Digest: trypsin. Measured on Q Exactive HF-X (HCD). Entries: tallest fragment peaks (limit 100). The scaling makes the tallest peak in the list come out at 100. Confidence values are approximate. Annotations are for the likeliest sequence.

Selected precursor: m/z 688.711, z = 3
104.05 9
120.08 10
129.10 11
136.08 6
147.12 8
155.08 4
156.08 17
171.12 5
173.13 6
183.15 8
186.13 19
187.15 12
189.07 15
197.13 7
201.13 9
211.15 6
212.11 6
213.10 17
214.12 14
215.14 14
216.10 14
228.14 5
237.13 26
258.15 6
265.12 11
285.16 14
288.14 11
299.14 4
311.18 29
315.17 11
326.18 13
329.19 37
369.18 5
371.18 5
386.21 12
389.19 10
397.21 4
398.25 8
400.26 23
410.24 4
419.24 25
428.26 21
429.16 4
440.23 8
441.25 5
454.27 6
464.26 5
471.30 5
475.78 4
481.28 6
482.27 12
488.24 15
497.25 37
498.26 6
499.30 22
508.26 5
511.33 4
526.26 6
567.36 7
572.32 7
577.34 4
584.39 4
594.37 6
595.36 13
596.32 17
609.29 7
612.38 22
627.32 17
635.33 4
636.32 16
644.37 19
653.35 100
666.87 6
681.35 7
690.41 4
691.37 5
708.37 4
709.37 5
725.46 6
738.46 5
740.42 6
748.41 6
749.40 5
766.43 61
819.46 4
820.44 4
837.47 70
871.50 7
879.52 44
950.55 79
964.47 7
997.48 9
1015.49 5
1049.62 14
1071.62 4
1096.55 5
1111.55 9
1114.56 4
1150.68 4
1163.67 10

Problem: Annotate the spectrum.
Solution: [(147.12, "y1"), (627.32, "y6"), (740.42, "y7"), (837.47, "y8"), (419.24, "y8++"), (950.55, "y9"), (475.78, "y9++"), (1049.62, "y10"), (1150.68, "y11"), (189.07, "b2"), (288.14, "b3"), (389.19, "b4"), (1015.49, "b10"), (1114.56, "b11"), (129.10, "y1-H2O"), (819.46, "y8-H2O"), (820.44, "y8-NH3"), (371.18, "b4-H2O"), (997.48, "b10-H2O"), (1096.55, "b11-H2O"), (258.15, "internal GVT"), (397.21, "internal PDIA"), (526.26, "internal PDIAE"), (104.05, "imm. M")]

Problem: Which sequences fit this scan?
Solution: MGVTPDIAETVIPLGANTHK, 0.99

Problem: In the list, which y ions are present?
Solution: y1, y6, y7, y8, y9, y10 and y11.